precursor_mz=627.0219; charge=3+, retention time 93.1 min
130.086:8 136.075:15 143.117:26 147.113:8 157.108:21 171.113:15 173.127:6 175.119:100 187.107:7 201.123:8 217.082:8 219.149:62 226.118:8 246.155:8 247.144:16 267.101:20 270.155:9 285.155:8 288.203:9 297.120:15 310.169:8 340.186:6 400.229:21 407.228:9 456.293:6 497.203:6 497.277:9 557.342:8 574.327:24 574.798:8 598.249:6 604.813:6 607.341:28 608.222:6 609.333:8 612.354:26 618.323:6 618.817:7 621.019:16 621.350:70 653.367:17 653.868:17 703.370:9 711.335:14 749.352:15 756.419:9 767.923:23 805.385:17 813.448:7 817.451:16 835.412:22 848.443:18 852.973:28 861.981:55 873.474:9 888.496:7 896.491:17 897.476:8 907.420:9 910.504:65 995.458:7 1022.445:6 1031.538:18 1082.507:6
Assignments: 143.117 is int. GL-CO; 157.108 is y1-H2O; 171.113 is int. GL; 175.119 is y1; 246.155 is y2; 270.155 is b4(2+); 310.169 is b5-NH3(2+); 574.327 is y5; 621.019 is prec-H2O(3+); 621.350 is prec-NH3(3+); 653.367 is b12(2+); 653.868 is b12(2+)+i; 703.370 is y6; 767.923 is b14(2+); 813.448 is y15(2+); 817.451 is b15(2+); 852.973 is b16(2+); 861.981 is y16(2+); 873.474 is y8; 888.496 is b8-NH3; 1031.538 is y10
ID: RPERPLVGTGLETQVAR (confidence 0.99)
Modifications: none
Formula: C80H139N27O25
Precursor error: +0.2 ppm
Explained intensity: 47%
Specificity: one end was not made by the enzyme
Residues the ladder does not order: E3-R4, P5-V7, G8-T9, G10-L11, T13-Q14

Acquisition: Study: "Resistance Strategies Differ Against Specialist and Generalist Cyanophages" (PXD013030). Experimental condition: organism: Synechococcus; treatment: cyanophage infection. Digestion protease: trypsin. Fragmentation was carried out by HCD, with Q Exactive as the instrument.